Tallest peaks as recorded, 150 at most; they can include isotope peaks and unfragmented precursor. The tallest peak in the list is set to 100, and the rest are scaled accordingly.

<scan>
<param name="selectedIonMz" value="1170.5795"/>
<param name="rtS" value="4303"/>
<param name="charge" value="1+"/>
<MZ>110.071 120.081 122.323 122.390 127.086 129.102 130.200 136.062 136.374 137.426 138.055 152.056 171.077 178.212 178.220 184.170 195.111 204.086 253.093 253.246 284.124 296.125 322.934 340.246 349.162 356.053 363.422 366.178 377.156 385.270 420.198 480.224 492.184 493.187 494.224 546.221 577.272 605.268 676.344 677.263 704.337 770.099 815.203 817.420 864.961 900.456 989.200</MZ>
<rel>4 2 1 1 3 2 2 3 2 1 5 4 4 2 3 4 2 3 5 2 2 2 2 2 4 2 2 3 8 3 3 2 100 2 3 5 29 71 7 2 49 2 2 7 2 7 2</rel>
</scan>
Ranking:
* [Gln->pyro-Glu]-QQHDIVITAY - high, 99%
Modifications: cyclisation to pyroglutamate on the N-terminus
Calculated mass: 1169.5717 Da
Mass error: +0.5 ppm
Matched intensity: 78%
Bonds covered: 5 of 9
Observed mass: 1169.572 Da
Stretches of unproven order: Q1-H3, T8-Y10
Peak identities:
377.156 → b3+
492.184 → b4+
605.268 → b5+
704.337 → b6+
817.420 → b7+
900.456 → b8-H2O+
349.162 → a3+
577.272 → a5+
676.344 → a6+
253.093 → int(HD)
366.178 → int(HDI)
110.071 → immonium H
493.187 → b4+ isotope

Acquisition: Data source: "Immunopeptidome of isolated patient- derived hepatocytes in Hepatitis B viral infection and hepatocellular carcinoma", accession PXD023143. This sample is of Homo sapiens origin. Conditions of this sample: extract: HLA-I bound peptides (immunoprecipitation). Proteolytic digestion was not part of the sample preparation. Mass spectrometer: Orbitrap Fusion Lumos. Fragmentation method: HCD.